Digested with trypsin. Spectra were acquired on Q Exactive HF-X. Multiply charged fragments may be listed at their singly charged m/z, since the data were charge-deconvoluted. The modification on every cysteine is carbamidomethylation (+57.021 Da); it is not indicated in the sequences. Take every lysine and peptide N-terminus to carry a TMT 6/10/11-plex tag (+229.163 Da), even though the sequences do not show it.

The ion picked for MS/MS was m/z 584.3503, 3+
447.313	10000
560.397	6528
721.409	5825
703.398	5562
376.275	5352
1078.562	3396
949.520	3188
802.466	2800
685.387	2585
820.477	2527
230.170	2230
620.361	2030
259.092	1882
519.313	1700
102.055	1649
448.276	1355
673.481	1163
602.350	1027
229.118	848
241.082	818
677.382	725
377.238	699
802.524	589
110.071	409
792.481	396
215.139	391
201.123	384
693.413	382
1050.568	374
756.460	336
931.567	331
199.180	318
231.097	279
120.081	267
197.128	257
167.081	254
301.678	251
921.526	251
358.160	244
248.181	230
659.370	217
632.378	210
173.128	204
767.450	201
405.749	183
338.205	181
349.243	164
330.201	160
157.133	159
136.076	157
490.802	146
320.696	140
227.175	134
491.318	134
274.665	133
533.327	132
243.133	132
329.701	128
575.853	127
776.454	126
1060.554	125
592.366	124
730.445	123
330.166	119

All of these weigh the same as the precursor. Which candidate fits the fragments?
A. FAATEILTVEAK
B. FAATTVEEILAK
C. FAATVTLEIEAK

Option: B; peptide: FAATTVEEILAK. b and y ions matched in the spectrum: 6 for A, 14 for B and 8 for C.

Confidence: confident, 99%
Assignments:
| m/z | ion |
|---|---|
| 376.275 | y1 +K |
| 447.313 | y2 +A |
| 560.397 | y3 +L |
| 673.481 | y4 +I |
| 802.524 | y5 +E |
| 931.567 | y6 +E |
| 377.238 | b1 +F |
| 448.276 | b2 +A |
| 519.313 | b3 +A |
| 620.361 | b4 +T |
| 721.409 | b5 +T |
| 820.477 | b6 +V |
| 949.520 | b7 +E |
| 1078.562 | b8 +E |
| 602.350 | b4-18 |
| 703.398 | b5-18 |
| 802.466 | b6-18 |
| 1060.554 | b8-18 |
| 349.243 | a1 |
| 491.318 | a3 |
| 592.366 | a4 |
| 693.413 | a5 |
| 792.481 | a6 |
| 921.526 | a7 |
| 1050.568 | a8 |
| 173.128 | internal TV-28 |
| 199.180 | internal IL-28 |
| 201.123 | internal TV |
| 215.139 | internal EI-28 |
| 227.175 | internal IL |
| 229.118 | internal VE |
| 231.097 | internal EE-28 |
| 241.082 | internal EE-18 |
| 243.133 | internal EI |
| 259.092 | internal EE |
| 330.166 | internal TVE |
| 358.160 | internal VEE |
| 102.055 | immonium E |
| 120.081 | immonium F |
| 230.170 | intact tag |